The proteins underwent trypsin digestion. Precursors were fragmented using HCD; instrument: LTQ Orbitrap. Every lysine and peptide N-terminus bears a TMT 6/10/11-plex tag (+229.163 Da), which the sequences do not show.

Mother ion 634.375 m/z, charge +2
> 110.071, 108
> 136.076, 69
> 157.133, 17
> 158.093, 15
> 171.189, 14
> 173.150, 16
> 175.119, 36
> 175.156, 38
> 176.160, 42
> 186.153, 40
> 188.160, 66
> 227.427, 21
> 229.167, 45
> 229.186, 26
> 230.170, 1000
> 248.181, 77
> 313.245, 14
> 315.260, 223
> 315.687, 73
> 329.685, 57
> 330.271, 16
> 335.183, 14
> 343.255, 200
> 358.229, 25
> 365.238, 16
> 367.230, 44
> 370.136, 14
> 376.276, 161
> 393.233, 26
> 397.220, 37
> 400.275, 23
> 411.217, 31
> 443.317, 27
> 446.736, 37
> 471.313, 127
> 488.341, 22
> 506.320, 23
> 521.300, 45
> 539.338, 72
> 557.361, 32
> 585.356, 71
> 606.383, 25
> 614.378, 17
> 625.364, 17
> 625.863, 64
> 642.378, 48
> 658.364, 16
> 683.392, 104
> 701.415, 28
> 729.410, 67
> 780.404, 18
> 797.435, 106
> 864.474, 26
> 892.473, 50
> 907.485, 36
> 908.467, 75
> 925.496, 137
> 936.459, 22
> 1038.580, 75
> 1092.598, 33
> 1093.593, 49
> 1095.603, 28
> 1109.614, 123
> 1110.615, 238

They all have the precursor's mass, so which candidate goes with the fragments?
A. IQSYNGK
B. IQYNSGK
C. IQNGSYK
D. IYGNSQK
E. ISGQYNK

Which one? C, IQNGSYK. Totals of matched b and y ions: 6 for A, 6 for B, 11 for C, 5 for D and 4 for E.

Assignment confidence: almost certain, 99%
Fragment annotation: 376.276 y1; 539.338 y2; 683.392 y4; 797.435 y5; 925.496 y6; 343.255 b1; 471.313 b2; 585.356 b3; 642.378 b4; 729.410 b5; 892.473 b6; 780.404 y5-NH3; 907.485 y6-H2O; 908.467 y6-NH3; 315.260 a1; 443.317 a2; 557.361 a3; 614.378 a4; 701.415 a5; 864.474 a6; 625.364 precursor-H2O++; 625.863 precursor-NH3++; 136.076 immonium Y; 230.170 cleaved tag